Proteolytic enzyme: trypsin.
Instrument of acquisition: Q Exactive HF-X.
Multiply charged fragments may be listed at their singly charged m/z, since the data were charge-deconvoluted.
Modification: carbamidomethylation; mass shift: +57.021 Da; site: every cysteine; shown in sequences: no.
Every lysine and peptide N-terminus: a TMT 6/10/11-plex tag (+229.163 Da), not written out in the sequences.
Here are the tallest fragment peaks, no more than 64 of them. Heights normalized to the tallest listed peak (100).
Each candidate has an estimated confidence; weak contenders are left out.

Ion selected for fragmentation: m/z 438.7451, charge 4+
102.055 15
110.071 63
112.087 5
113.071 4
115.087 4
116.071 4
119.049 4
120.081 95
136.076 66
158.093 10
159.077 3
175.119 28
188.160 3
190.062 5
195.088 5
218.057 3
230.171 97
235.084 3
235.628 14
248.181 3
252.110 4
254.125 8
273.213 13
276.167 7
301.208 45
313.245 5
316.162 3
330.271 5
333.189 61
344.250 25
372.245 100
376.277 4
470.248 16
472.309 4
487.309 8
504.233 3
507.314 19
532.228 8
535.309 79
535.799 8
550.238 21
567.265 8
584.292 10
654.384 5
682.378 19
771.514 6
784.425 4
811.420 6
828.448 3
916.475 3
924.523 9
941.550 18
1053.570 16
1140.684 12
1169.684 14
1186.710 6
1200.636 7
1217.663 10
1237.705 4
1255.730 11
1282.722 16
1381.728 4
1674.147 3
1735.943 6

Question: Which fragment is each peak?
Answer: 102.055 is E immonium, 110.071 is H immonium, 112.087 is R-17 immonium, 120.081 is F immonium, 136.076 is Y immonium, 158.093 is y1-17, 159.077 is int. GT, 175.119 is y1, 195.088 is int. HG, 230.171 is whole tag, 235.628 is y4(2+), 252.110 is int. NH, 273.213 is a1, 276.167 is y2, 301.208 is b1, 316.162 is y3-17, 333.189 is y3, 344.250 is a2, 372.245 is b2, 470.248 is y4, 472.309 is int. KN, 487.309 is int. EK, 507.314 is a3, 535.309 is b3, 535.799 is y7(2+), 567.265 is y5-17, 584.292 is y5, 654.384 is a4, 682.378 is b4, 811.420 is b5, 924.523 is y6-17, 941.550 is y6, 1053.570 is y7-17, 1200.636 is y8-17, 1217.663 is y8, 1282.722 is b7

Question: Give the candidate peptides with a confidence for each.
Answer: {"AAYFEKNHGTR": "99%"}